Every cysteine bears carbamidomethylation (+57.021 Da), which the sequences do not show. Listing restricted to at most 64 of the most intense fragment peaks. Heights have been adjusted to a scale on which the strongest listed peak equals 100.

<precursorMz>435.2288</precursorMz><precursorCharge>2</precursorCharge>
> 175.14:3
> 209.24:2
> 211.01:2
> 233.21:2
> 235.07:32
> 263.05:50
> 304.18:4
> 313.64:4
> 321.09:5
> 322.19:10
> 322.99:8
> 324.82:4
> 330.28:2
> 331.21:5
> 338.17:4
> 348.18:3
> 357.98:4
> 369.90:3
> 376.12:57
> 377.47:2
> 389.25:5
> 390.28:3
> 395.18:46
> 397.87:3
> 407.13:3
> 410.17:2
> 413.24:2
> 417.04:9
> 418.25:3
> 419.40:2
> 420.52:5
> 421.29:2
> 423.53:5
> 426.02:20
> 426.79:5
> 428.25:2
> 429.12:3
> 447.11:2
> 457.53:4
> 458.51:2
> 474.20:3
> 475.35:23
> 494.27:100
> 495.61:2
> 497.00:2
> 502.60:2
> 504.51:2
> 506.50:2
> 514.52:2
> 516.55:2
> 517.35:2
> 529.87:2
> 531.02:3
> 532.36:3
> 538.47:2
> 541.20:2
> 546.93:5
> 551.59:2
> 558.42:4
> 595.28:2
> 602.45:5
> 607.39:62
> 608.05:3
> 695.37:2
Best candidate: DFIVGYR
Conf.: secure
Lower-ranked matches: none found
Elemental formula: C41H60N10O11
Monoisotopic mass: 868.4443 Da
Precursor mass error: -1.4 ppm
Share of listed intensity explained: 71%
Backbone bonds with an ion: 5 of 6
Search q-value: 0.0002
Protein match: NADH-dependent flavin oxidoreductase (NWMN_0826, A0A0H3KBS1)
Species: Staphylococcus aureus
Measured neutral mass: 868.443 Da
Order not fixed by the main ion series: D1-F2
Fragment matches:
> 175.14:3 y1
> 209.24:2 n/a
> 211.01:2 n/a
> 233.21:2 n/a
> 235.07:32 a2
> 263.05:50 b2
> 304.18:4 n/a
> 313.64:4 n/a
> 321.09:5 n/a
> 322.19:10 n/a
> 322.99:8 n/a
> 324.82:4 n/a
> 330.28:2 n/a
> 331.21:5 n/a
> 338.17:4 y2
> 348.18:3 a3
> 357.98:4 n/a
> 369.90:3 n/a
> 376.12:57 b3
> 377.47:2 n/a
> 389.25:5 n/a
> 390.28:3 n/a
> 395.18:46 y3
> 397.87:3 n/a
> 407.13:3 n/a
> 410.17:2 n/a
> 413.24:2 n/a
> 417.04:9 n/a
> 418.25:3 n/a
> 419.40:2 n/a
> 420.52:5 n/a
> 421.29:2 n/a
> 423.53:5 n/a
> 426.02:20 prec-H2O²⁺
> 426.79:5 n/a
> 428.25:2 n/a
> 429.12:3 n/a
> 447.11:2 n/a
> 457.53:4 n/a
> 458.51:2 n/a
> 474.20:3 n/a
> 475.35:23 b4
> 494.27:100 y4
> 495.61:2 n/a
> 497.00:2 n/a
> 502.60:2 n/a
> 504.51:2 n/a
> 506.50:2 n/a
> 514.52:2 n/a
> 516.55:2 n/a
> 517.35:2 n/a
> 529.87:2 n/a
> 531.02:3 n/a
> 532.36:3 b5
> 538.47:2 n/a
> 541.20:2 n/a
> 546.93:5 n/a
> 551.59:2 n/a
> 558.42:4 n/a
> 595.28:2 n/a
> 602.45:5 n/a
> 607.39:62 y5
> 608.05:3 n/a
> 695.37:2 b6

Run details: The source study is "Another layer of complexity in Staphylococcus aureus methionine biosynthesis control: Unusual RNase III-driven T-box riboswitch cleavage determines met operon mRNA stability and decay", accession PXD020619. Taxonomy: Staphylococcus aureus subsp. aureus str. Newman. Conditions of this sample: strain: Newman; material: cells; medium: chemically defined medium without methionine; treatment: methionine addition after methionine deprivation; dose: 10 mM methionine; time: 60 min after methionine addition; method: Orbitrap Elite, label-free. Digest: trypsin. Fragmentation used: CID. The fragment scans are low resolution (about ±0.5 m/z).